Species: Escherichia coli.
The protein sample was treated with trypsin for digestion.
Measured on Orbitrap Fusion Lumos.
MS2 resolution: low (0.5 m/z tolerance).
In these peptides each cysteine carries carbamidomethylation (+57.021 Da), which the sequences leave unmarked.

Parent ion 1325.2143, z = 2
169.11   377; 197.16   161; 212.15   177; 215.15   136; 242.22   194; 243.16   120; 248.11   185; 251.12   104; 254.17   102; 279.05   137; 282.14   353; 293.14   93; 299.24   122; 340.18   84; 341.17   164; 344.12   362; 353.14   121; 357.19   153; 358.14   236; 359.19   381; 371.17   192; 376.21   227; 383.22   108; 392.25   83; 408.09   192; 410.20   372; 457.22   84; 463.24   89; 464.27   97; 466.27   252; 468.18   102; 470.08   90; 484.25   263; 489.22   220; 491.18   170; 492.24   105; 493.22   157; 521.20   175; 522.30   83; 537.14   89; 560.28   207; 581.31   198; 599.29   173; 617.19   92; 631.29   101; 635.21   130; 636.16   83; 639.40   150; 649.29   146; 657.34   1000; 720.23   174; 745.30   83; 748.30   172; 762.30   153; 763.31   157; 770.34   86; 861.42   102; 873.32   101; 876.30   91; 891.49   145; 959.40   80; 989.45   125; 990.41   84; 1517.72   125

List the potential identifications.
* ELKLDYELKPMDFSGIIPALQTK - very high

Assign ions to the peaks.
248.11 -> y(2) +TK, 376.21 -> y(3) +Q, 489.22 -> y(4) +L, 560.28 -> y(5) +A, 657.34 -> y(6) +P, 770.34 -> y(7) +I, 1517.72 -> y(14), 371.17 -> b(3) +ELK, 484.25 -> b(4) +L, 599.29 -> b(5) +D, 762.30 -> b(6) +Y, 891.49 -> b(7) +E, 358.14 -> y(3)-18, 359.19 -> y(3)-17, 353.14 -> b(3)-18, 466.27 -> b(4)-18, 581.31 -> b(5)-18, 745.30 -> b(6)-17, 873.32 -> b(7)-18, 215.15 -> a(2)

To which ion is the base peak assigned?
The annotation at m/z 657.34 is y(6), which stands for the last 6 residues (PALQTK), charge 1+.